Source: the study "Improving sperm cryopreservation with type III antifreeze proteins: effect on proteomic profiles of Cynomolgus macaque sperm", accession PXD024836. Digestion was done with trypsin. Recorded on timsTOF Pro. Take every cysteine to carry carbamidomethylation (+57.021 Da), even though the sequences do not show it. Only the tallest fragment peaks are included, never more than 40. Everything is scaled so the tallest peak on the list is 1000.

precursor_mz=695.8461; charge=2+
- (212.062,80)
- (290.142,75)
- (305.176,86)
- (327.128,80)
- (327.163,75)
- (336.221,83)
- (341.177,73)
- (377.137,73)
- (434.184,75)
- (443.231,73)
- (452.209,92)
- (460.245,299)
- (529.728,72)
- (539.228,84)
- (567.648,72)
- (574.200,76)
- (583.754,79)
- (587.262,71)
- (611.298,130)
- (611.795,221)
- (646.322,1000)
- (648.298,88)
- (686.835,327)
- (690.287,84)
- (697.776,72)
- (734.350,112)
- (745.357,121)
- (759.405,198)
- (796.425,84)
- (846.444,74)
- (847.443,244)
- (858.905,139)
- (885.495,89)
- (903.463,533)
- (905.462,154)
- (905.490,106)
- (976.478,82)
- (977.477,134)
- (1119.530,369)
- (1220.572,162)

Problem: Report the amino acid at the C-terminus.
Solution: R (arginine).

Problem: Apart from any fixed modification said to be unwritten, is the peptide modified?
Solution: No modifications to list.

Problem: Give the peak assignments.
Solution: {"y5": 646.322, "y8": 903.463, "y10": 1119.530, "parent-18^2+": 686.835, "y4": 460.245, "y6": 759.405, "y11": 1220.572, "b8": 745.357, "y2": 290.142, "y7": 846.444, "b4-18": 341.177, "y8-18^2+": 443.231}

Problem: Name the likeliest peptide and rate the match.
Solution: VATSEGSLWGLDR (confidence 0.99)

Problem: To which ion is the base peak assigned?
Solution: Identity of m/z 646.322: y5 - the last 5 residues (WGLDR), charge 1+.

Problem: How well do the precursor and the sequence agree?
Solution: The theoretical value, m/z 695.8517, yields a relative error of -8.0 ppm.

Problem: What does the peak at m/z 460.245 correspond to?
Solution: The peak at m/z 460.245 is assigned to y4, which represents the last 4 residues (GLDR), charge 1+.